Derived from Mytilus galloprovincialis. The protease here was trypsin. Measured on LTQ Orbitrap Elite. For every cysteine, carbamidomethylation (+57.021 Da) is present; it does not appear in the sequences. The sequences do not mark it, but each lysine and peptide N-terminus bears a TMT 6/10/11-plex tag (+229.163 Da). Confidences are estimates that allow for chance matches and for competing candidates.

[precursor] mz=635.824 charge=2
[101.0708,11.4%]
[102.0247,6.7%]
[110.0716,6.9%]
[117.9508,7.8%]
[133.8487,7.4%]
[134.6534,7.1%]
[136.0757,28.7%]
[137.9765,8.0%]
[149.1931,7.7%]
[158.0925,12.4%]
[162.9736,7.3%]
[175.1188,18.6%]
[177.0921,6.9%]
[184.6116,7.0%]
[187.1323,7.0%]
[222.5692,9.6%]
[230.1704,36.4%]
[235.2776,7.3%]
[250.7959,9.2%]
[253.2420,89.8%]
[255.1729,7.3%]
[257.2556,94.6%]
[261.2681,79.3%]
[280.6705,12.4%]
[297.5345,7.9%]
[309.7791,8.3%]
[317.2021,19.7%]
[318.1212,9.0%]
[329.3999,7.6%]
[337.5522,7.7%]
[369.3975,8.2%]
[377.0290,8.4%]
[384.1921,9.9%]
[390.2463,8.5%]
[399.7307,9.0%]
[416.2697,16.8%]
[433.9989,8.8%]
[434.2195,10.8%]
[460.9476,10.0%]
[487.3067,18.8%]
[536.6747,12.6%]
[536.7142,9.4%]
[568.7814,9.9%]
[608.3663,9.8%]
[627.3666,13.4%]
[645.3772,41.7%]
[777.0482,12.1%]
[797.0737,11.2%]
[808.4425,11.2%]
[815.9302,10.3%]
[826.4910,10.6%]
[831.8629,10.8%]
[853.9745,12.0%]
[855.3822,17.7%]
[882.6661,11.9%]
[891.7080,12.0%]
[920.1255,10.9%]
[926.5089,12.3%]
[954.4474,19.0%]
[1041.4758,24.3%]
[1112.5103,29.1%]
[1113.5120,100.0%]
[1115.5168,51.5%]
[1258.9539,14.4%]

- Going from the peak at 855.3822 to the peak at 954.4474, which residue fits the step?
  With a residue mass of 99.0684, valine (V) matches the gap of 99.0652.

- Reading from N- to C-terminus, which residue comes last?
  Arginine, i.e. R.

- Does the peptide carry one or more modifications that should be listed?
  None.

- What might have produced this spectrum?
  SVAGTYQCR
Certainty: near certain, 99%
Other possibilities: nothing close

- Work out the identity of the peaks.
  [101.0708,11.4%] Imm-Q
[102.0247,6.7%] n/a
[110.0716,6.9%] n/a
[117.9508,7.8%] n/a
[133.8487,7.4%] n/a
[134.6534,7.1%] n/a
[136.0757,28.7%] Imm-Y
[137.9765,8.0%] n/a
[149.1931,7.7%] n/a
[158.0925,12.4%] y1-NH3
[162.9736,7.3%] n/a
[175.1188,18.6%] y1
[177.0921,6.9%] n/a
[184.6116,7.0%] n/a
[187.1323,7.0%] n/a
[222.5692,9.6%] n/a
[230.1704,36.4%] whole tag
[235.2776,7.3%] n/a
[250.7959,9.2%] n/a
[253.2420,89.8%] n/a
[255.1729,7.3%] n/a
[257.2556,94.6%] n/a
[261.2681,79.3%] n/a
[280.6705,12.4%] n/a
[297.5345,7.9%] n/a
[309.7791,8.3%] n/a
[317.2021,19.7%] b1
[318.1212,9.0%] y2-NH3
[329.3999,7.6%] n/a
[337.5522,7.7%] n/a
[369.3975,8.2%] n/a
[377.0290,8.4%] n/a
[384.1921,9.9%] n/a
[390.2463,8.5%] n/a
[399.7307,9.0%] n/a
[416.2697,16.8%] b2
[433.9989,8.8%] n/a
[434.2195,10.8%] n/a
[460.9476,10.0%] n/a
[487.3067,18.8%] b3
[536.6747,12.6%] n/a
[536.7142,9.4%] n/a
[568.7814,9.9%] n/a
[608.3663,9.8%] n/a
[627.3666,13.4%] b5-H2O
[645.3772,41.7%] b5
[777.0482,12.1%] n/a
[797.0737,11.2%] n/a
[808.4425,11.2%] b6
[815.9302,10.3%] n/a
[826.4910,10.6%] n/a
[831.8629,10.8%] n/a
[853.9745,12.0%] n/a
[855.3822,17.7%] y7
[882.6661,11.9%] n/a
[891.7080,12.0%] n/a
[920.1255,10.9%] n/a
[926.5089,12.3%] n/a
[954.4474,19.0%] y8
[1041.4758,24.3%] n/a
[1112.5103,29.1%] n/a
[1113.5120,100.0%] n/a
[1115.5168,51.5%] n/a
[1258.9539,14.4%] n/a

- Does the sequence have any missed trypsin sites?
  No missed cleavages.

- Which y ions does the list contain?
  y1, y7 and y8.